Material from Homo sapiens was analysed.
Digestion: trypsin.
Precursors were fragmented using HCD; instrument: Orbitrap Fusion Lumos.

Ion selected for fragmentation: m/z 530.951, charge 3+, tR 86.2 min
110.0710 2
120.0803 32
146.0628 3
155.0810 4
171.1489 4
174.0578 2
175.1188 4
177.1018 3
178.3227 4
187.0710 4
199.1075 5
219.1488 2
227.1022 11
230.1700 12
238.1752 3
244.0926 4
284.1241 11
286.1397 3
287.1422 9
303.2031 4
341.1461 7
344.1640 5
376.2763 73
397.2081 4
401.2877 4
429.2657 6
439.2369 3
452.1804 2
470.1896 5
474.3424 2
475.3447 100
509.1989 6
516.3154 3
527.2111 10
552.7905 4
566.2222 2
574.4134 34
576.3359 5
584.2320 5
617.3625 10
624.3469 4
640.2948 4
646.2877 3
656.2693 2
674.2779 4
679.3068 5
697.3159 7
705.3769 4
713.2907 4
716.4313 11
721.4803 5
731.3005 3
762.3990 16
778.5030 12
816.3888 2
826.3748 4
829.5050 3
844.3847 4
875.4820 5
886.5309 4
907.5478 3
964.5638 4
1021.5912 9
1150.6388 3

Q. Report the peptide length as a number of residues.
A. It contains 13 residues.

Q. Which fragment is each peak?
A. y1 (376.2763); y2 (475.3447); y2 2+ (238.1752); y3 (574.4134); y4 (721.4803); y5 (778.5030); y6 (907.5478); y7 (964.5638); y8 (1021.5912); y9 (1150.6388); y10 2+ (624.3469); b1 (174.0578); b2 (287.1422); b3 (344.1640); a1 (146.0628); internal GP (155.0810); internal EG (187.0710); internal PE-CO (199.1075); internal PE (227.1022); internal EGG (244.0926); internal GPE (284.1241); internal GPEG (341.1461); internal LGPE (397.2081); internal PEGGE (470.1896); internal PEGGEG (527.2111); imm F (120.0803); cleaved tag (230.1700)

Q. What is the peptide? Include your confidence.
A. (ac)-MLGPEGGEGFVVK(tmt)
Reliability: 99%

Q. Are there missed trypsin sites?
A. No.